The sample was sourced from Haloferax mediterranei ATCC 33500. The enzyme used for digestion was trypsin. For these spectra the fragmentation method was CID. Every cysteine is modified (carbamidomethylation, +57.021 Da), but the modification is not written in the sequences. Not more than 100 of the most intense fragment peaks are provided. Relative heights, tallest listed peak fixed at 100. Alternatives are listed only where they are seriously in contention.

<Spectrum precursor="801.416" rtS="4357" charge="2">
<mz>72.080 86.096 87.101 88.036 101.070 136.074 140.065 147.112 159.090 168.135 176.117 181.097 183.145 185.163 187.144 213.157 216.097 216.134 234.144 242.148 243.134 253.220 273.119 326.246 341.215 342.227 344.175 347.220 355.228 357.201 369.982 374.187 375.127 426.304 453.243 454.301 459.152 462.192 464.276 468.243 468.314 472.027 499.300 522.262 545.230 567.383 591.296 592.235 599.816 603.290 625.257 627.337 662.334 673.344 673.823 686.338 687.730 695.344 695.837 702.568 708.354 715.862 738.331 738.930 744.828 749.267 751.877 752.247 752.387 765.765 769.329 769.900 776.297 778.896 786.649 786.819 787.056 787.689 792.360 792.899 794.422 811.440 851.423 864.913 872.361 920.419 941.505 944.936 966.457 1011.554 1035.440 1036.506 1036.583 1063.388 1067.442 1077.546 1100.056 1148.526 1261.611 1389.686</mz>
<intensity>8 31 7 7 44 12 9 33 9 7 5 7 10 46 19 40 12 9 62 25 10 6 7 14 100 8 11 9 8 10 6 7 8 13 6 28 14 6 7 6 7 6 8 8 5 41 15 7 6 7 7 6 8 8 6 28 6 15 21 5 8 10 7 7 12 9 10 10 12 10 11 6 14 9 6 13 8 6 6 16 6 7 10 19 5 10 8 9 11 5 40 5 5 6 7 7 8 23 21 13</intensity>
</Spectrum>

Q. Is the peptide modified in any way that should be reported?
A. None.

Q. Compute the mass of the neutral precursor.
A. 1600.817 Da, the result of (m/z minus 1.00728) times 2.

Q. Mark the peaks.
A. 72.08 -> imm. V | 86.10 -> imm. L/I | 101.07 -> imm. Q | 147.11 -> y1 | 185.16 -> a2 | 213.16 -> b2 | 216.13 -> y2-H2O | 234.14 -> y2 | 242.15 -> int(LQ) | 243.13 -> int(EI) | 341.22 -> b3 | 426.30 -> a4 | 454.30 -> b4 | 468.31 -> int(LQIL) | 567.38 -> b5 | 591.30 -> y5 | 662.33 -> y6 | 686.34 -> y12-H2O++ | 695.34 -> y12++ | 751.88 -> y13++ | 792.90 -> parent-NH3++ | 794.42 -> b7-NH3 | 811.44 -> b7 | 920.42 -> y8 | 1035.44 -> y9 | 1148.53 -> y10 | 1261.61 -> y11 | 1389.69 -> y12

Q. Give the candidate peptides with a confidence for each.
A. VLQILDEEADEISK [near certain, 99%]

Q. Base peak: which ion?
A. The signal at m/z 341.215 corresponds to b3, namely the first 3 residues (VLQ), charge 1+.

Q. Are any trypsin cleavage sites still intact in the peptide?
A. No missed sites.

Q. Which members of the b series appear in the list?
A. b2, b3, b4, b5 and b7.

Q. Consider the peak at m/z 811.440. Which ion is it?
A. The signal at m/z 811.440 corresponds to b7, namely the first 7 residues (VLQILDE), charge 1+.